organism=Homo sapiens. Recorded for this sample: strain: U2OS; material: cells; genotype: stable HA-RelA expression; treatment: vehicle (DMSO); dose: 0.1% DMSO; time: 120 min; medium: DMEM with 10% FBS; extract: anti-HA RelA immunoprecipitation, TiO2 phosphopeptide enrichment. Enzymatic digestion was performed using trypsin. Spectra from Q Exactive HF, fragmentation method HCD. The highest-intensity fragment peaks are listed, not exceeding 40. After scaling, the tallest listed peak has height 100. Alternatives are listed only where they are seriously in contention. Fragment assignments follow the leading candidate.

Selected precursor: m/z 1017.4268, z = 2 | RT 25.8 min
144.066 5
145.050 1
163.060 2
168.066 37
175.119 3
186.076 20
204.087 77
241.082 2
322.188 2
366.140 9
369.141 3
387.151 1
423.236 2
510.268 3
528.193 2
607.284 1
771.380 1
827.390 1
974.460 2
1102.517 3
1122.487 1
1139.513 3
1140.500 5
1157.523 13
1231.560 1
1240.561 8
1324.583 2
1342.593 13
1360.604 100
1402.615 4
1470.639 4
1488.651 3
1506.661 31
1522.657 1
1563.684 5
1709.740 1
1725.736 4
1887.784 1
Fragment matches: 175.119 -> y(1)+ +R, 322.188 -> y(2)+ +F, 423.236 -> y(3)+ +T, 510.268 -> y(4)+ +S, 771.380 -> y(6)+ +FN, 387.151 -> b(3)+ +EEQ, 607.284 -> y(5)-NH3+, 241.082 -> b(2)-H2O+, 369.141 -> b(3)-H2O+, 144.066 -> HexNAc fragment, 168.066 -> HexNAc-2H2O, 186.076 -> HexNAc-H2O, 204.087 -> HexNAc, 366.140 -> HexHexNAc, 528.193 -> Hex2HexNAc, 1157.523 -> Y0+, 1360.604 -> Y1+, 1506.661 -> Y1+Fuc+, 1563.684 -> Y2+, 1709.740 -> Y2+Fuc+, 1725.736 -> Y3+, 1887.784 -> Y4+
First choice: EEQFN[Glycan:HexNAc2Hex2Fuc1]STFR - 90%
PTMs: an N-glycan of composition HexNAc2Hex2Fuc1 on N5 | Formula: C84H128N16O42 | Monoisotopic mass: 2032.8372 Da | Share of listed intensity explained: 85% | Bond coverage: 5 of 8 | From protein: Immunoglobulin heavy constant gamma 2 (IGHG2, P01859) | Measured neutral mass: 2032.839 Da | Order taken from the database: E1-Q3, F4-N5